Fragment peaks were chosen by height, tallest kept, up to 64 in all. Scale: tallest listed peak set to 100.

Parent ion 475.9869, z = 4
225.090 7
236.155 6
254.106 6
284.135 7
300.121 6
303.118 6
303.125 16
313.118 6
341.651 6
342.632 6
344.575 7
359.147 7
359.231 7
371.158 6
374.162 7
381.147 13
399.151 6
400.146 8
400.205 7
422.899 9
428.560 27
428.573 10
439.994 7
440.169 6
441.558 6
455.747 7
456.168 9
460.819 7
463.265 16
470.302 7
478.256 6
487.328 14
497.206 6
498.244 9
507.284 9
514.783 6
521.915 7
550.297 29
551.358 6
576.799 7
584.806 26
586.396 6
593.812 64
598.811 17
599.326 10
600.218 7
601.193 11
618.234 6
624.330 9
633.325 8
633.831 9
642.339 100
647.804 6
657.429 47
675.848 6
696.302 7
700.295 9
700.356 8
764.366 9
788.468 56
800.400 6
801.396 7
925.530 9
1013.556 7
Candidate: SQSAEDPSSSHMGIKIRA
Probability correct: 99%
Modifications: none; Elemental formula: C77H129N25O29S; Calculated monoisotopic mass: 1899.9109 Da; Precursor mass error: +4.0 ppm; Matched intensity: 57%; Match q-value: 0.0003; Protein match: Seminal vesicle secretory protein 5 (Svs5, P30933)
Interpreted peaks: 642.34 is y12^2; 593.81 is y11^2; 788.47 is y7; 657.43 is y6; 550.30 is y10^2; 428.56 is y12^3; 584.81 is y11-H2O^2; 463.27 is y8^2; 303.13 is b3; 487.33 is y4; 925.53 is y8; 764.37 is y14^2; 633.83 is y12-NH3^2; 600.22 is b6-H2O; 359.23 is y3; 470.30 is y4-NH3; 374.16 is b4; 618.23 is b6

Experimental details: Material from Mus musculus was analysed. Sample details: material: muscle; extract: endogenous peptide extract. These peptides were analyzed without prior protease digestion. These spectra were measured on timsTOF HT.